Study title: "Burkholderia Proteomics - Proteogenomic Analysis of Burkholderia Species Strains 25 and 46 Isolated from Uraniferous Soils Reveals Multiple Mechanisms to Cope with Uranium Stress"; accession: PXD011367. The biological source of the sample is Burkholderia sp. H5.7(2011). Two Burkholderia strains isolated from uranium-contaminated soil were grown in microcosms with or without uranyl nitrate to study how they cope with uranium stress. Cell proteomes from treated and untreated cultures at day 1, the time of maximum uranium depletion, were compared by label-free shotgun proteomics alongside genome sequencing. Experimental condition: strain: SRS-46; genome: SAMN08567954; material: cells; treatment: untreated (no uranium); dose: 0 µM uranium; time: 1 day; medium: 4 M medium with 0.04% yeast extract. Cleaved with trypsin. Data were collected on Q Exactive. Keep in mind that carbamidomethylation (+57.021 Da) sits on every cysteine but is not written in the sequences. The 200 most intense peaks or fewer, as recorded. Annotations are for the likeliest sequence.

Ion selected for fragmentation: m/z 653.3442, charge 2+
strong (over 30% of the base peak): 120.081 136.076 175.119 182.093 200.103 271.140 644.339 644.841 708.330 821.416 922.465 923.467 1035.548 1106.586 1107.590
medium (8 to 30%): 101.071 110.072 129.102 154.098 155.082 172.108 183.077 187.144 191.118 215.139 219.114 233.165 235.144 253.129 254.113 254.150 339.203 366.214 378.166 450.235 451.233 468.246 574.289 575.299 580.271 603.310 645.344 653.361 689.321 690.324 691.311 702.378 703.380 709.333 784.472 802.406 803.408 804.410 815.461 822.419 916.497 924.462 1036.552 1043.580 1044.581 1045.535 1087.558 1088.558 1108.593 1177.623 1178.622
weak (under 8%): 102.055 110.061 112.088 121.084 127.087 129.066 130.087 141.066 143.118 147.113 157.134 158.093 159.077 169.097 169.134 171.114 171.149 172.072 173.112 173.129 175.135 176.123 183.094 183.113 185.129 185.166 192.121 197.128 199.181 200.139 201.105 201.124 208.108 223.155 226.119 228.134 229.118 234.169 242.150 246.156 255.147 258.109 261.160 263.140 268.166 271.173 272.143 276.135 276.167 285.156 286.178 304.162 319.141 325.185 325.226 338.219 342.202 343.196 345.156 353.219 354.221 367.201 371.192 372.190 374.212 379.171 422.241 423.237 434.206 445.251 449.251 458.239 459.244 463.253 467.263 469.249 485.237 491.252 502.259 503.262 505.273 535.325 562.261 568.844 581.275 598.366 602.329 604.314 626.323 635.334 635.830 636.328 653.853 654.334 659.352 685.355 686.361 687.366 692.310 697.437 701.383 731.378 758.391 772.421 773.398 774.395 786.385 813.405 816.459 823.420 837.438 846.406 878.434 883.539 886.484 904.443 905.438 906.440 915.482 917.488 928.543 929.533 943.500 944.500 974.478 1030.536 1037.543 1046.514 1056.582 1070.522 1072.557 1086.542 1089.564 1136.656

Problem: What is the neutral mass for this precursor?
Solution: (m/z − 1.00728) × 2 = 1304.674 Da.

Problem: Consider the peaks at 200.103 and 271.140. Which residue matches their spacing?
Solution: A gap of 71.037 fits alanine (A), residue mass 71.037.

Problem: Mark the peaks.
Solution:
101.071	a_1
102.055	E immonium
112.088	R-NH3 immonium
120.081	F immonium
121.084	F immonium iso1
157.134	int. AL-CO
158.093	y_1-NH3
172.108	a_2
173.112	a_2 iso1
175.119	y_1
176.123	y_1 iso1
182.093	b_2-H2O
183.077	b_2-NH3
183.094	b_2-H2O iso1
185.129	int. AL
187.144	int. LT-CO
197.128	int. LT-H2O
200.103	b_2
201.105	b_2 iso1
215.139	int. LT
242.150	int. LQ
253.129	b_3-H2O
254.113	b_3-NH3
258.109	int. QE
268.166	int. ALT-H2O
271.140	b_3
272.143	b_3 iso1
286.178	int. ALT
304.162	y_2
325.185	int. TLQ-H2O
343.196	int. TLQ
366.214	b_4-H2O
367.201	b_4-NH3
371.192	int. LQE
434.206	y_3-NH3
451.233	y_3
467.263	b_5-H2O
468.246	b_5-NH3
469.249	b_5-NH3 iso1
562.261	y_4-H2O
580.271	y_4
581.275	y_4 iso1
644.339	precursor-H2O 2+
644.841	precursor-H2O 2+ iso1
645.344	precursor-H2O 2+ iso2
690.324	y_5-H2O
691.311	y_5-NH3
692.310	y_5-NH3 iso1
708.330	y_5
709.333	y_5 iso1
803.408	y_6-H2O
804.410	y_6-H2O iso1
821.416	y_6
822.419	y_6 iso1
823.420	y_6 iso2
905.438	y_7-NH3
906.440	y_7-NH3 iso1
922.465	y_7
923.467	y_7 iso1
924.462	y_7 iso2
1035.548	y_8
1036.552	y_8 iso1
1106.586	y_9
1107.590	y_9 iso1
1108.593	y_9 iso2
1177.623	y_10
1178.622	y_10 iso1

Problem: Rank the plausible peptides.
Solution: QAALTLQEFER (0.99)
Likely co-fragmented peptide: YVDLIVTPETR, charge 2, m/z 653.36; its peaks: b_2 263.140, y_2 276.167, b_3 378.166, b_4 491.252, y_5 603.310, y_6 702.378, y_7 815.461, y_8 928.543, y_9 1043.580